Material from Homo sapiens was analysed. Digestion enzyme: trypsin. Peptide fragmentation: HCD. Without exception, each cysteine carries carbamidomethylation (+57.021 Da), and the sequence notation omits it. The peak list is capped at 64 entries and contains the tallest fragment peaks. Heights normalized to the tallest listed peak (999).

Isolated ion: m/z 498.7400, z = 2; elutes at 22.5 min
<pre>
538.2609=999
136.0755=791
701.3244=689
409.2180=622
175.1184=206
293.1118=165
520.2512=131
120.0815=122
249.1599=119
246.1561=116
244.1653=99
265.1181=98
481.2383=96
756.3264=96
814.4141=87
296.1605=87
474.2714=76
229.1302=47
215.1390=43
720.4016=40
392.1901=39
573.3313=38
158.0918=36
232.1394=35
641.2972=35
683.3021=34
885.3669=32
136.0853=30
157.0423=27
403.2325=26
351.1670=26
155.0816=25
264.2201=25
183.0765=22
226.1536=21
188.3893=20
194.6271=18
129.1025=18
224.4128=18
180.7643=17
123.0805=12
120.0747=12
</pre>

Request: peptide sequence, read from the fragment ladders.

At charge 2+, a precursor m/z of 498.7400 gives a neutral mass of 995.465 Da.

Reading the y ions from the C-terminus, with water plus a proton (19.018) as the start:
y1 175.1184: +156.1006 = R
y2 246.1561: +71.0377 = A
y3 409.2180: +163.0619 = Y
y4 538.2609: +129.0429 = E
y5 701.3244: +163.0635 = Y
y6 814.4141: +113.0897 = L/I
End of the y ladder to MH+: 182.06 = residues not identified by this step

b ions: N-terminus first, starting mass one proton (1.007):
b ion 183.0765: +182.0692 = residues not identified by this step
b ion 296.1605: +113.0840 = L/I

Together the steps give {182.0692}LYEYAR, with each open stretch written as its mass. L = Leu or Ile.

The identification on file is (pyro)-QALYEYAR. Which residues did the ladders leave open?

(pyro)-QA accounts for the 182.0692 gap (calc. 182.069).
Calculated mass 995.471 Da; observed 995.465 Da.

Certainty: 99%
Assignments:
175.1184 → y1
246.1561 → y2
409.2180 → y3
538.2609 → y4
701.3244 → y5
351.1670 → y5^2
814.4141 → y6
183.0765 → b2
296.1605 → b3
158.0918 → y1-NH3
229.1302 → y2-NH3
392.1901 → y3-NH3
520.2512 → y4-H2O
155.0816 → a2
265.1181 → int YE-CO
293.1118 → int YE
136.0755 → imm Y